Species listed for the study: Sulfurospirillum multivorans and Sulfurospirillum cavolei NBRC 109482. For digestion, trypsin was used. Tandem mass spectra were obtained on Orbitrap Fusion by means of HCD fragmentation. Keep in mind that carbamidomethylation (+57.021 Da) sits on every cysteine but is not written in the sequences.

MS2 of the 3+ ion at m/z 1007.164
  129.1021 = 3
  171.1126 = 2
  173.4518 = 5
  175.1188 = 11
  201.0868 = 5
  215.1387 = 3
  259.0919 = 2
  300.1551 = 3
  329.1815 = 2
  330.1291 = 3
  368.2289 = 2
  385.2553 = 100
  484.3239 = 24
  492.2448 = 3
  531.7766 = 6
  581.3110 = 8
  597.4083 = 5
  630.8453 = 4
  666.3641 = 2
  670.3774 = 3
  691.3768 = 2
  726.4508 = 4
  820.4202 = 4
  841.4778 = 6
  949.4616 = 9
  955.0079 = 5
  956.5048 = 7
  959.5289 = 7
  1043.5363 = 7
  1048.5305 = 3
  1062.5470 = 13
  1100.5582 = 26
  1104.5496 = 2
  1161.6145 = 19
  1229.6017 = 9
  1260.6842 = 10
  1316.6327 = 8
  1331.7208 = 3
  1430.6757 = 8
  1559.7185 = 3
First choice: ITNYKAEELVVAEENSEGSDDEIVPIR
Match confidence: near certain
Next best: none
Elemental formula: C129H207N33O50 | Calculated monoisotopic mass: 3018.4670 Da | Matched intensity: 92% | Backbone bonds with an ion: 23 of 26 | Protein match: Ribosome hibernation promoting factor (SMUL_1089, A0AA86DZ36) | Residues: 97-123 | Taxon: Sulfurospirillum multivorans | Order not shown by the fragments: I1-T2, K5-A6, P25-I26
Peak labels:
  129.1021 = 3 "unknown"
  171.1126 = 2 "int VA"
  173.4518 = 5 "unknown"
  175.1188 = 11 "y1"
  201.0868 = 5 "int AE"
  215.1387 = 3 "b2"
  259.0919 = 2 "int EE"
  300.1551 = 3 "int VAE"
  329.1815 = 2 "b3"
  330.1291 = 3 "int AEE"
  368.2289 = 2 "y3-NH3"
  385.2553 = 100 "y3"
  484.3239 = 24 "y4"
  492.2448 = 3 "b4"
  531.7766 = 6 "b9 2+"
  581.3110 = 8 "b10 2+"
  597.4083 = 5 "y5"
  630.8453 = 4 "b11 2+"
  666.3641 = 2 "b12 2+"
  670.3774 = 3 "unknown"
  691.3768 = 2 "b6"
  726.4508 = 4 "y6"
  820.4202 = 4 "b7"
  841.4778 = 6 "y7"
  949.4616 = 9 "b8"
  955.0079 = 5 "unknown"
  956.5048 = 7 "y8"
  959.5289 = 7 "unknown"
  1043.5363 = 7 "y9"
  1048.5305 = 3 "unknown"
  1062.5470 = 13 "b9"
  1100.5582 = 26 "y10"
  1104.5496 = 2 "unknown"
  1161.6145 = 19 "b10"
  1229.6017 = 9 "y11"
  1260.6842 = 10 "b11"
  1316.6327 = 8 "y12"
  1331.7208 = 3 "b12"
  1430.6757 = 8 "y13"
  1559.7185 = 3 "y14"